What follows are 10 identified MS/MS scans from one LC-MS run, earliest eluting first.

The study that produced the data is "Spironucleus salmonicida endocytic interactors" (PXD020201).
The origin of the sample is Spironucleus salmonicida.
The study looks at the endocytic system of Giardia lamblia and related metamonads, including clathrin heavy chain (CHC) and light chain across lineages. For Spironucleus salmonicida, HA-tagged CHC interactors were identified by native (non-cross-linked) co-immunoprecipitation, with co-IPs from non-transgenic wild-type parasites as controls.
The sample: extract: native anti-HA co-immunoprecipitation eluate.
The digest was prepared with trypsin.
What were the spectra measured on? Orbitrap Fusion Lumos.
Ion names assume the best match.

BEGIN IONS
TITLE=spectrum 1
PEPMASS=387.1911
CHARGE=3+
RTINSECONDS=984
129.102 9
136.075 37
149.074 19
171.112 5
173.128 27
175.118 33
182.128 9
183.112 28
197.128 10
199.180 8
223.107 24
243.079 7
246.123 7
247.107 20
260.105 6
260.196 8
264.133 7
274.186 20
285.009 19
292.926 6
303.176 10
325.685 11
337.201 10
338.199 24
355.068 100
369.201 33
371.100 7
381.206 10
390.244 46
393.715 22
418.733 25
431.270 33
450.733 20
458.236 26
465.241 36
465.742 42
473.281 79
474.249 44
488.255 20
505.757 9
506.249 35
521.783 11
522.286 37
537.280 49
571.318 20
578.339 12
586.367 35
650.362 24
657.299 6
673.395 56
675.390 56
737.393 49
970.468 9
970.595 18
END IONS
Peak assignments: [(175.118, "y(1) +R"), (390.244, "y(3) +SK"), (537.280, "y(4) +M[Oxidation]"), (650.362, "y(5) +I"), (325.685, "y(5)^2"), (737.393, "y(6) +S"), (369.201, "y(6)^2"), (450.733, "y(7)^2 +Y"), (260.105, "b(2) +MQ"), (473.281, "y(4)-CH4SO"), (586.367, "y(5)-CH4SO"), (673.395, "y(6)-CH4SO"), (337.201, "y(6)-CH4SO^2"), (418.733, "y(7)-CH4SO^2"), (505.757, "y(8)-H2O^2"), (506.249, "y(8)-NH3^2"), (243.079, "b(2)-NH3"), (136.075, "imm Y")]
First choice: MQYSIM[Oxidation]SKR
ID confidence: very strong, 99%
Mods: oxidation on M6
Monoisotopic mass: 1158.5526 Da
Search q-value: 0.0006
Order taken from the database: M1-Q2, S7-K8

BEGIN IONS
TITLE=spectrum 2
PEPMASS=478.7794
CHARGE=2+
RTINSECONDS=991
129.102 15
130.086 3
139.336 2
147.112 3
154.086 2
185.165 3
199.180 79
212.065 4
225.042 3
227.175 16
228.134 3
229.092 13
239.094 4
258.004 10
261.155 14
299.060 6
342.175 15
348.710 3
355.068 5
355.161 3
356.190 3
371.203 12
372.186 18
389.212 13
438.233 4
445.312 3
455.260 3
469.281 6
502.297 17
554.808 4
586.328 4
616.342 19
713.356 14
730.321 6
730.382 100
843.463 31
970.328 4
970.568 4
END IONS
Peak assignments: [(147.112, "y(1) +K"), (261.155, "y(2) +N"), (389.212, "y(3) +Q"), (502.297, "y(4) +L"), (616.342, "y(5) +N"), (730.382, "y(6) +N"), (843.463, "y(7) +I"), (227.175, "b(2) +II"), (455.260, "b(4) +NN"), (129.102, "y(1)-H2O"), (130.086, "y(1)-NH3"), (371.203, "y(3)-H2O"), (372.186, "y(3)-NH3"), (713.356, "y(6)-NH3"), (438.233, "b(4)-NH3"), (199.180, "a(2)"), (228.134, "internal-IN"), (229.092, "internal-NN"), (342.175, "internal-INN"), (356.190, "internal-NLQ")]
First choice: IINNLQNK
ID confidence: very strong, 99%
Mods: none
Monoisotopic mass: 955.5451 Da
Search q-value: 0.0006
Order taken from the database: none

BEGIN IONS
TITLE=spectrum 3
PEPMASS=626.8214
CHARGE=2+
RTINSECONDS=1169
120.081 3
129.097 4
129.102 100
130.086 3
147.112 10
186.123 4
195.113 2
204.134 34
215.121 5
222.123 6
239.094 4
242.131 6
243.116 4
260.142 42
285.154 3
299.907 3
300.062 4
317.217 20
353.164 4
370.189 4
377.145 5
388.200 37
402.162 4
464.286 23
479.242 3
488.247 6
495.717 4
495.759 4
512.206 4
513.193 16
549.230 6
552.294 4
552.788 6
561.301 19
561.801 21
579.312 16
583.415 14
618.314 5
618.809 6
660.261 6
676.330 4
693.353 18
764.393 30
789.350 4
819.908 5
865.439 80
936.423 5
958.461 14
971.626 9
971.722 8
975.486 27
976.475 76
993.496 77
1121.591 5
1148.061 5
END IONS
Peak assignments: [(147.112, "y(1) +K"), (204.134, "y(2) +G"), (317.217, "y(3) +L"), (464.286, "y(4) +F"), (579.312, "y(5) +D"), (693.353, "y(6) +N"), (764.393, "y(7) +A"), (865.439, "y(8) +T"), (993.496, "y(9) +Q"), (1121.591, "y(10) +K"), (561.301, "y(10)^2"), (260.142, "b(2) +MK"), (388.200, "b(3) +Q"), (789.350, "b(7)"), (936.423, "b(8) +F"), (129.102, "y(1)-H2O"), (130.086, "y(1)-NH3"), (186.123, "y(2)-H2O"), (676.330, "y(6)-NH3"), (975.486, "y(9)-H2O"), (976.475, "y(9)-NH3"), (488.247, "y(9)-H2O^2"), (552.294, "y(10)-H2O^2"), (552.788, "y(10)-NH3^2"), (242.131, "b(2)-H2O"), (243.116, "b(2)-NH3"), (370.189, "b(3)-H2O"), (377.145, "internal-NDF"), (402.162, "internal-TAND"), (120.081, "imm F"), (561.801, "y(10)^2 iso1")]
First choice: MKQTANDFLGK
ID confidence: very strong, 99%
Mods: none
Monoisotopic mass: 1251.6282 Da
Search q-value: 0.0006
Order taken from the database: none

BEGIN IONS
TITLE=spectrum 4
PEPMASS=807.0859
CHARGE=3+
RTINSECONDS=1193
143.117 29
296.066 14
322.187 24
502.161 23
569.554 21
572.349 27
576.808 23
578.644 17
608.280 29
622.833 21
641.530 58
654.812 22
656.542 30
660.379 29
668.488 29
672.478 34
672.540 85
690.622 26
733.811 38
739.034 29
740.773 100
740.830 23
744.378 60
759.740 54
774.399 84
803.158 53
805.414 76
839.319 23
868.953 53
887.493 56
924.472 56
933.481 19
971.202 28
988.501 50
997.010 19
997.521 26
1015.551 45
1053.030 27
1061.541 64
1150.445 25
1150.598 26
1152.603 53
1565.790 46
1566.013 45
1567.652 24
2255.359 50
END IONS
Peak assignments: [(572.349, "y(5)"), (887.493, "y(8) +LSD"), (1015.551, "y(9) +Q"), (1152.603, "y(10) +H"), (576.808, "y(10)^2"), (868.953, "y(15)^2"), (997.010, "y(17)^2 +QQ"), (924.472, "y(16)-NH3^2"), (988.501, "y(17)-NH3^2"), (143.117, "a(2)"), (997.521, "y(17)^2 iso1")]
First choice: AVQQQQAEQQKHQLSDLNGLR
ID confidence: strong, 90%
Mods: none
Monoisotopic mass: 2418.2364 Da
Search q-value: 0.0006
Order taken from the database: A1-Q4, A7-K11, L14-D16, L17-R21

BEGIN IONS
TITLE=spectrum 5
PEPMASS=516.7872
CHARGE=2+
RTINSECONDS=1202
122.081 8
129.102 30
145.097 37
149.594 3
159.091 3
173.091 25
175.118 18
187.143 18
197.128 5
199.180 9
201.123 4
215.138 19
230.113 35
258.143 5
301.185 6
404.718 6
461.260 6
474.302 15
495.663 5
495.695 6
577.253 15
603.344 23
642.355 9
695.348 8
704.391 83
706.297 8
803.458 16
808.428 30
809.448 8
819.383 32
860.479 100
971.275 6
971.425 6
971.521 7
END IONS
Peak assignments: [(175.118, "y(1) +R"), (474.302, "y(4) +SIV"), (603.344, "y(5) +E"), (704.391, "y(6) +T"), (803.458, "y(7) +V"), (860.479, "y(8) +G"), (173.091, "b(2) +TA"), (230.113, "b(3) +G"), (145.097, "a(2)"), (201.123, "internal-VT"), (258.143, "internal-GVT")]
First choice: TAGVTESIVR
ID confidence: very strong, 99%
Mods: none
Monoisotopic mass: 1031.5611 Da
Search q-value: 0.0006
Order taken from the database: T1-A2, S7-V9

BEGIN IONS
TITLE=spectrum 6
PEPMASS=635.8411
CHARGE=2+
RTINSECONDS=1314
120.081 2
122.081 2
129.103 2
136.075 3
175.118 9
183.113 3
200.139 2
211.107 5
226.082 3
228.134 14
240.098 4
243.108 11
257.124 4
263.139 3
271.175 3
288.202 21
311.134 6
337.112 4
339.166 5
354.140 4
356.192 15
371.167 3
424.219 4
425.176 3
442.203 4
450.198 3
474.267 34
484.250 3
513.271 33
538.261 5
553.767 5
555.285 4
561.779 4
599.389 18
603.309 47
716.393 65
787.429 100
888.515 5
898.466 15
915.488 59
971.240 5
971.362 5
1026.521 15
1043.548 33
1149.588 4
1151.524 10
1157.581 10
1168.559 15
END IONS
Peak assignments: [(175.118, "y(1) +R"), (288.202, "y(2) +I"), (474.267, "y(4) +GE"), (603.309, "y(5) +E"), (716.393, "y(6) +L"), (787.429, "y(7) +A"), (915.488, "y(8) +Q"), (1043.548, "y(9) +Q"), (1157.581, "y(10) +N"), (228.134, "b(2) +IN"), (356.192, "b(3) +Q"), (484.250, "b(4) +Q"), (555.285, "b(5) +A"), (271.175, "y(2)-NH3"), (898.466, "y(8)-NH3"), (1026.521, "y(9)-NH3"), (513.271, "y(9)-H2O^2"), (211.107, "b(2)-NH3"), (339.166, "b(3)-NH3"), (538.261, "b(5)-NH3"), (200.139, "a(2)"), (243.108, "internal-NQ"), (257.124, "internal-QQ"), (371.167, "internal-NQQ"), (442.203, "internal-NQQA")]
First choice: INQQALEGEIR
ID confidence: very strong, 99%
Mods: none
Monoisotopic mass: 1269.6677 Da
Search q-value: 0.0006
Order taken from the database: G8-E9

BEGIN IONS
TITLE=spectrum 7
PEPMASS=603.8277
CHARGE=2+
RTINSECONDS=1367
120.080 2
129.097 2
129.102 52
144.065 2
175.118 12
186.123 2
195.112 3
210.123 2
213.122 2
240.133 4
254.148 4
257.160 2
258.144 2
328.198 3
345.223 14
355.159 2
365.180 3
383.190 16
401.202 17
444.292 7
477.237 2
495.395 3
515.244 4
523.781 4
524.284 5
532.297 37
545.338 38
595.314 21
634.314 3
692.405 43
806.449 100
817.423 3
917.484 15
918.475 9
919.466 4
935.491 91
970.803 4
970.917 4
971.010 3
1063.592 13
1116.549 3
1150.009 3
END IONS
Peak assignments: [(175.118, "y(1) +R"), (345.223, "y(3) +AV"), (444.292, "y(4) +V"), (545.338, "y(5) +T"), (692.405, "y(6) +F"), (806.449, "y(7) +N"), (935.491, "y(8) +E"), (1063.592, "y(9) +K"), (532.297, "y(9)^2"), (144.065, "b(1) +[Acetyl]-T"), (401.202, "b(3) +KE"), (515.244, "b(4) +N"), (257.160, "y(2)-NH3"), (328.198, "y(3)-NH3"), (917.484, "y(8)-H2O"), (523.781, "y(9)-NH3^2"), (254.148, "b(2)-H2O"), (383.190, "b(3)-H2O"), (595.314, "precursor-NH3^2"), (240.133, "internal-KE-H2O"), (258.144, "internal-KE"), (120.080, "imm F"), (524.284, "y(9)-NH3^2 iso1")]
First choice: [Acetyl]-TKENFTVAVR
ID confidence: very strong, 99%
Mods: acetylation on the N-terminus
Monoisotopic mass: 1205.6404 Da
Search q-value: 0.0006
Order taken from the database: A8-V9

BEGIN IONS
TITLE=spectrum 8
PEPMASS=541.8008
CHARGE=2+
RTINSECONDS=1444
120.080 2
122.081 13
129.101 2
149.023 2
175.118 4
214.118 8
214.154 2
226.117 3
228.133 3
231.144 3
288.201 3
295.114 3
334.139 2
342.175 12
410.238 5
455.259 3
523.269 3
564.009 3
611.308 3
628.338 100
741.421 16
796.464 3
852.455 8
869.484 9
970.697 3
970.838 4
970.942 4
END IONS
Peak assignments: [(175.118, "y(1) +R"), (628.338, "y(5)"), (741.421, "y(6) +I"), (869.484, "y(7) +Q"), (214.118, "b(3) +GGV"), (342.175, "b(4) +Q"), (455.259, "b(5) +I"), (611.308, "y(5)-NH3"), (852.455, "y(7)-NH3"), (226.117, "internal-PQ"), (228.133, "internal-VQ")]
First choice: GGVQIPQIDR
ID confidence: strong, 90%
Mods: none
Monoisotopic mass: 1081.5880 Da
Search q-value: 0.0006
Order taken from the database: G1-V3, P6-D9

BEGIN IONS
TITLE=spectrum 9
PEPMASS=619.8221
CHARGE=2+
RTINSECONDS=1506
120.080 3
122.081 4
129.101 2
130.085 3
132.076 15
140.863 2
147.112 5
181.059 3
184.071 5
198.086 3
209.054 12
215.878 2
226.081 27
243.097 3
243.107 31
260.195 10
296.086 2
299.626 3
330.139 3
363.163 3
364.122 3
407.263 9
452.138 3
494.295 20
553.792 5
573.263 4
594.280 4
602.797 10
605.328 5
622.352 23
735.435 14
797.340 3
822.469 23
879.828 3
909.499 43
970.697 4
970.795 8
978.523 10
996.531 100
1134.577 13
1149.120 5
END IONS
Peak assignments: [(147.112, "y(1) +K"), (260.195, "y(2) +I"), (407.263, "y(3) +F"), (494.295, "y(4) +S"), (622.352, "y(5) +Q"), (735.435, "y(6) +L"), (822.469, "y(7) +S"), (909.499, "y(8) +S"), (996.531, "y(9) +S"), (243.107, "b(2) +NQ"), (330.139, "b(3) +S"), (129.101, "y(1)-H2O"), (130.085, "y(1)-NH3"), (605.328, "y(5)-NH3"), (978.523, "y(9)-H2O"), (553.792, "y(10)-H2O^2"), (226.081, "b(2)-NH3"), (363.163, "internal-QSF"), (120.080, "imm F")]
First choice: NQSSSLQSFIK
ID confidence: very strong, 99%
Mods: none
Monoisotopic mass: 1237.6303 Da
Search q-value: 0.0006
Order taken from the database: N1-Q2

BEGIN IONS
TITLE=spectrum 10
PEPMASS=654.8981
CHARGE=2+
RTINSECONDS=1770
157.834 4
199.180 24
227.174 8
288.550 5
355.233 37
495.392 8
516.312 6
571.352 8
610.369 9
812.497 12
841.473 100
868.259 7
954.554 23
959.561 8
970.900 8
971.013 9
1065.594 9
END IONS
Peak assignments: [(516.312, "y(4)"), (841.473, "y(7) +PID"), (954.554, "y(8) +L"), (227.174, "b(2) +IL"), (355.233, "b(3) +Q"), (1065.594, "y(9)-NH3"), (199.180, "a(2)")]
First choice: ILQLPIDQQIK
ID confidence: strong, 90%
Mods: none
Monoisotopic mass: 1307.7813 Da
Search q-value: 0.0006
Order taken from the database: P5-D7, Q8-K11